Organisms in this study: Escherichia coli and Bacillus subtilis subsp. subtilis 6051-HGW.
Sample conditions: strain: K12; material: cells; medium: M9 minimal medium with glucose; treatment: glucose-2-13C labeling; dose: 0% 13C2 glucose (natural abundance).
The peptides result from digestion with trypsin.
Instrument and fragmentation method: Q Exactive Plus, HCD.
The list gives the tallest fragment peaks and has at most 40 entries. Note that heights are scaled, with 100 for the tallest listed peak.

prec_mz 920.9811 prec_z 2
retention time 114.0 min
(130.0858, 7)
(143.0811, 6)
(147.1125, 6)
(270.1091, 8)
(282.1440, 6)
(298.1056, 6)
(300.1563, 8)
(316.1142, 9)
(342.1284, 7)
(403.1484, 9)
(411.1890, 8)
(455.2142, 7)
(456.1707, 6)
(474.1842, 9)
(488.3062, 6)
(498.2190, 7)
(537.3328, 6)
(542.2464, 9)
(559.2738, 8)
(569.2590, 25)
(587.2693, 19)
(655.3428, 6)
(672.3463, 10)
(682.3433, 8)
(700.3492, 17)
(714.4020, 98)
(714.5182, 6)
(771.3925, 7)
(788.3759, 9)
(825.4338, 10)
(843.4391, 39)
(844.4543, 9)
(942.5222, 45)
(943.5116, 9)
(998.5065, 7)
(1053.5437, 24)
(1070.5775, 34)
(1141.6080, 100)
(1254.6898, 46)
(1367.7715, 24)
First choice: ASEGELLAQVEPEDLIK
Conf.: very strong
Modifications: none; Chemical formula: C80H133N19O30; Monoisotopic mass: 1839.9466 Da; Matched intensity: 88%; Backbone bonds with an ion: 9 of 16; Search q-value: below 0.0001; From protein: ATP-dependent Clp protease ATP-binding subunit ClpX (clpX, P0A6H3); Protein positions: 281-297; Species: Escherichia coli
Fragment ions: 130.0858 y1-NH3 | 147.1125 y1 | 270.1091 b3-H2O | 282.1440 internal GEL-H2O | 298.1056 internal EGE-H2O | 300.1563 internal GEL | 316.1142 internal EGE | 342.1284 internal PED | 403.1484 internal SEGE | 455.2142 internal VEPE | 456.1707 b5-H2O | 474.1842 b5 | 488.3062 y4 | 559.2738 a6 | 569.2590 b6-H2O | 587.2693 b6 | 682.3433 b7-H2O | 700.3492 b7 | 714.4020 y6 | 771.3925 b8 | 825.4338 y7-H2O | 843.4391 y7 | 942.5222 y8 | 998.5065 b10 | 1053.5437 y9-NH3 | 1070.5775 y9 | 1141.6080 y10 | 1254.6898 y11 | 1367.7715 y12